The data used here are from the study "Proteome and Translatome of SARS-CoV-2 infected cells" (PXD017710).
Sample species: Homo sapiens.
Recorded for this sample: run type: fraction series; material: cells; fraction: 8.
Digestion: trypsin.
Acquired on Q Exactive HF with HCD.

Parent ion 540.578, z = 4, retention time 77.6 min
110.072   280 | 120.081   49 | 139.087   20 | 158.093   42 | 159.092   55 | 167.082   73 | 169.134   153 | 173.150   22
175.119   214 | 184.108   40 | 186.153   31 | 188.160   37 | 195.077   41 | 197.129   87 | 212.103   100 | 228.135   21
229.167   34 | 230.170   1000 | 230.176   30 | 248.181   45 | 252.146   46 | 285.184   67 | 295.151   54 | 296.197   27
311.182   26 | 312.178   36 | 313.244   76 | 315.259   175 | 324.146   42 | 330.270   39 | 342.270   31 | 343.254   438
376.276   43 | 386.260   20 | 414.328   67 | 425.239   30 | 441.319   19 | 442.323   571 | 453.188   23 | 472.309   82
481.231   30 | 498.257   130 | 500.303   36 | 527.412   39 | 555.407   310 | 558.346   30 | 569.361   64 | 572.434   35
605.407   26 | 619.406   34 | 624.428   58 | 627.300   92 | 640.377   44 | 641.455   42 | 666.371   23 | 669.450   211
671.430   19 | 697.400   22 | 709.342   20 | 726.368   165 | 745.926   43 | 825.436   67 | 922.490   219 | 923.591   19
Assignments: [(175.119, "y1"), (312.178, "y2"), (498.257, "y3"), (627.300, "y4"), (726.368, "y5"), (825.436, "y6"), (922.490, "y7"), (640.377, "y8++"), (697.400, "y9++"), (745.926, "y10++"), (343.254, "b1"), (442.323, "b2"), (555.407, "b3"), (669.450, "b4"), (619.406, "b7++"), (158.093, "y1-NH3"), (295.151, "y2-NH3"), (481.231, "y3-NH3"), (709.342, "y5-NH3"), (315.259, "a1"), (414.328, "a2"), (527.412, "a3"), (641.455, "a4"), (169.134, "int PV-CO"), (184.108, "int NP-CO"), (197.129, "int PV"), (212.103, "int NP"), (228.135, "int LN"), (296.197, "int PVV"), (324.146, "int WH"), (425.239, "int PVVE"), (453.188, "int EWH"), (472.309, "int NK[+229.1629]"), (569.361, "int PNK[+229.1629]"), (110.072, "immonium H"), (159.092, "immonium W"), (230.170, "cleaved tag")]
Proposed peptide: [+229.1629]-IVLNPNK[+229.1629]PVVEWHR
Match confidence: 99%
Not ruled out: -
Modifications: a TMT 6/10/11-plex tag on the N-terminus and a TMT 6/10/11-plex tag on K7; Elemental formula: C95[13C]8H165N25[15N]2O23; Monoisotopic mass: 2158.2781 Da; Explained intensity: 84%; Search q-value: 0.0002; Protein: ADP-dependent glucokinase (ADPGK, Q9BRR6); Location: 444-457; Taxon: Homo sapiens; Precursor neutral mass: 2158.283 Da